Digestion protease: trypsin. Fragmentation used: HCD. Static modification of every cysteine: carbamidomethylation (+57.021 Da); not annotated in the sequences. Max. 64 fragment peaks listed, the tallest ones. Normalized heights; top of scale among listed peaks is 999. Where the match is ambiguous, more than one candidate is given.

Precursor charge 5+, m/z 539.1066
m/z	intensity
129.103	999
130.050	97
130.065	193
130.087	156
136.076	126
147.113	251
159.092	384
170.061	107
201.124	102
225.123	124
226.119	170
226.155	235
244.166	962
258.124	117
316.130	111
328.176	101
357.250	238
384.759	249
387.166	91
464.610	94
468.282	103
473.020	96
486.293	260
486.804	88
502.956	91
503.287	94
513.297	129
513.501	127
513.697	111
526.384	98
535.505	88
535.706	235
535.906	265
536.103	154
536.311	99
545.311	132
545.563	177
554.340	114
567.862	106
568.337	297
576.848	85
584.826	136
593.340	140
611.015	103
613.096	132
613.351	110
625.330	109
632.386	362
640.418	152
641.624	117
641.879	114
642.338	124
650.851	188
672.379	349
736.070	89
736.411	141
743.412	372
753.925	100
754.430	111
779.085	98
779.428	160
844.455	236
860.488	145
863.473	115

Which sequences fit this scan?
(+42.01)-SLIRKKGFYKQDVNKTAWELPK
Match confidence: 99%

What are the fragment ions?
y1-H2O 129.103, y2 244.166, W immonium 159.092, y6 743.412, b10^2 632.386, y5 672.379, b9^2 568.337, prec-NH3^5 iso1 535.906, y4 486.293, y1 147.113, b6^2 384.759, y3 357.250, y7 844.455, y2-H2O 226.155, prec-NH3^5 535.706, y11^2 650.851, y19^3 779.428, y1-NH3 130.087, prec-NH3^5 iso2 536.103, b5 640.418, b14^2 860.488, b18^3 iso1 736.411, y10^2 593.340, y10-NH3^2 584.826, y21^5 513.297, y21^5 iso1 513.501, Y immonium 136.076, y11-NH3^2 642.338, b2-H2O 225.123, internal AW 258.124, b12^2 iso1 754.430, internal WE 316.130, y21^5 iso2 513.697, y4-H2O 468.282, y5-NH3^2 328.176, b12^2 753.925, internal IRKK 526.384, b19^3 779.085, b1 130.050, b11^3 464.610, b12^3 iso1 503.287, b12^3 502.956, internal AWE 387.166, b18^3 736.070, prec-H2O^5 535.505, b8^2 486.804